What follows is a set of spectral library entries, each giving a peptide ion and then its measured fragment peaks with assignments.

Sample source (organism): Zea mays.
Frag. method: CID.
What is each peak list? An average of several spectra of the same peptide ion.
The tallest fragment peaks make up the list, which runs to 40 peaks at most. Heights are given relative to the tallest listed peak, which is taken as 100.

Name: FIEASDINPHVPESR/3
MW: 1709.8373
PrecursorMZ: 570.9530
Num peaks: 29
261.15 11 b2
262.15 7 y2
411.21 13 y7++
488.24 38 y4
497.27 6
524.76 12 y9++
582.28 10 y10++
587.31 19 y5
625.80 20 y11++
630.26 8
661.32 43 y12++
676.32 5
716.84 11 b13-NH3++
717.33 11 y13-NH3++
724.38 8 y6
725.37 8
725.84 100 y13++
727.19 4
736.36 8
738.36 6
782.38 7 y14++
782.89 11 y14++ isotope
821.41 31 y7
835.41 7
846.36 7
864.38 8
935.45 25 y8
937.46 7
963.45 12
Conf.: firm